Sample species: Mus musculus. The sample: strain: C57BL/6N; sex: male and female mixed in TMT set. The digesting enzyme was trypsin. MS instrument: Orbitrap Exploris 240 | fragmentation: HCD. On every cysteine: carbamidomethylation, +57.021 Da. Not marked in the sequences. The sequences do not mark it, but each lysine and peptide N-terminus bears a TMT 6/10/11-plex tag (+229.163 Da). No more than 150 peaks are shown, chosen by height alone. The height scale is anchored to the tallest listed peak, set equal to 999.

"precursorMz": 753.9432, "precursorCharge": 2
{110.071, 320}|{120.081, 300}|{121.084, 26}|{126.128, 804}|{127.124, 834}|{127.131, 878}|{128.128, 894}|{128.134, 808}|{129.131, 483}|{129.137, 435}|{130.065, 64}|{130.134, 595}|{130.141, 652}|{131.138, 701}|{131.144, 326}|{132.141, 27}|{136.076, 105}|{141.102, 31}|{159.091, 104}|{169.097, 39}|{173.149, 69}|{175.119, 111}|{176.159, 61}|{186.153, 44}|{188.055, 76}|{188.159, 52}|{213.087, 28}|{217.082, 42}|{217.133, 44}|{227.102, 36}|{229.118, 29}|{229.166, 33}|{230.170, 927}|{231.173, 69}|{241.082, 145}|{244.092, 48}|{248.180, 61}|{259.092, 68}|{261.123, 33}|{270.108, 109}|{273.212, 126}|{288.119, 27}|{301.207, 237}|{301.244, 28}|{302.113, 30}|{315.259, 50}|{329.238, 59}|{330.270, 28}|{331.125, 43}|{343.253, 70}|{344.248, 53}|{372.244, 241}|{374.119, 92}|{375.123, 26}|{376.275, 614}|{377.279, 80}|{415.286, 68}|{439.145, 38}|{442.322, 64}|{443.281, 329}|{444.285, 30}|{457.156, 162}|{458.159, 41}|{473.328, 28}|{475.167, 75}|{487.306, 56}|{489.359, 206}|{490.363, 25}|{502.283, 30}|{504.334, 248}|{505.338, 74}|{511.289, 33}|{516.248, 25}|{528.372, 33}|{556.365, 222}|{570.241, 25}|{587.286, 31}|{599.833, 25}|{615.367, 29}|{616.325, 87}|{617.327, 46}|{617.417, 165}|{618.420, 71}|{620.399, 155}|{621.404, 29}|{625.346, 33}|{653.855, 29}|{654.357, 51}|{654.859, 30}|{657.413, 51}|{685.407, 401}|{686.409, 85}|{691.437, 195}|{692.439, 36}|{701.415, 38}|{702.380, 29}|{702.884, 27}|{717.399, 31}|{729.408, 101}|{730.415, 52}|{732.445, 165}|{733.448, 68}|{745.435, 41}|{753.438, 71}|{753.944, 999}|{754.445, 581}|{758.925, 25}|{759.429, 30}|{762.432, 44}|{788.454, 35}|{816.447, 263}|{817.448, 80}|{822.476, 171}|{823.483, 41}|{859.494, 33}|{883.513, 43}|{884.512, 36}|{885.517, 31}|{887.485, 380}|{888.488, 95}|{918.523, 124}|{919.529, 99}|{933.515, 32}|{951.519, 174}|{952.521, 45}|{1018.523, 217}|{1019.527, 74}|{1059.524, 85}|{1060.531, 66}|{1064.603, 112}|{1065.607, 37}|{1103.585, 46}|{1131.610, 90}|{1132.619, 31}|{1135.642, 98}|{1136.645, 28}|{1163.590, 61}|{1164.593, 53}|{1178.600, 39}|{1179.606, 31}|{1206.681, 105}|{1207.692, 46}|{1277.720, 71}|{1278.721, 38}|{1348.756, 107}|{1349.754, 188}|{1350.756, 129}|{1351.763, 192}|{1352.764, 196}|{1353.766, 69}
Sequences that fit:
- AAALEMAMIK, probability 0.99
Modified residues: only the fixed ones
Molecular formula: C61[13C]8H121N13[15N]2O17S2
Calculated mass: 1505.8715 Da
Precursor error: +0.2 ppm
Explained intensity: 71%
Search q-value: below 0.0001
Source protein: Acyl-Coenzyme A dehydrogenase family, member 12 (Acad12, D3Z7X0)
Location: 479-488
Protein's organism: Mus musculus
Measured neutral mass: 1505.872 Da
Residues the ladder does not order: none
Fragment assignments:
376.275: y1
489.359: y2
620.399: y3
691.437: y4
822.476: y5
951.519: y6
1064.603: y7
1135.642: y8
1206.681: y9
301.207: b1
372.244: b2
443.281: b3
556.365: b4
685.407: b5
816.447: b6
887.485: b7
1018.523: b8
1131.610: b9
933.515: y6-H2O
273.212: a1
344.248: a2
415.286: a3
528.372: a4
657.413: a5
788.454: a6
859.494: a7
745.435: p-NH3++
753.944: p++
230.170: intact tag
126.128: tag reporter
127.124: tag reporter
127.131: tag reporter
128.128: tag reporter
128.134: tag reporter
129.131: tag reporter
129.137: tag reporter
130.134: tag reporter
130.141: tag reporter
131.138: tag reporter
131.144: tag reporter
132.141: tag reporter 13C
231.173: intact tag 13C
377.279: y1 13C
444.285: b3 13C
490.363: y2 13C
621.404: y3 13C
686.409: b5 13C
692.439: y4 13C
754.445: p++ 13C
817.448: b6 13C
823.483: y5 13C
888.488: b7 13C
952.521: y6 13C
1019.527: b8 13C
1065.607: y7 13C
1132.619: b9 13C
1136.645: y8 13C
1207.692: y9 13C